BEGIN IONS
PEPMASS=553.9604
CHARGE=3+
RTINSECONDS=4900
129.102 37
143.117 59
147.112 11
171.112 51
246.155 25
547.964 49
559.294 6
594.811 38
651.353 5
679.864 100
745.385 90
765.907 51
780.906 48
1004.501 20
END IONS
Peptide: VAMGLALEEKDKEAR
Estimated probability: 0.99
Bonds covered: 8 of 14; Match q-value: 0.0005; From protein: Ribonucleoside-diphosphate reductase (nrdA, Q88NM8); Location: 326-340; Taxon: Pseudomonas putida; Neutral mass: 1658.859 Da
Fragment assignments: 679.864 = y12^2, 745.385 = y13^2, 143.117 = a2, 171.112 = b2, 547.964 = prec-H2O^3, 780.906 = y14^2, 594.811 = y10^2, 246.155 = y2, 1004.501 = y8, 559.294 = y9^2, 651.353 = y11^2

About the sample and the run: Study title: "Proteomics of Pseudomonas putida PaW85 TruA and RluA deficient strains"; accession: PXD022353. The sample was sourced from Pseudomonas putida KT2440. Enzymatic digestion was performed using trypsin. Mass spectrometer: LTQ Orbitrap XL.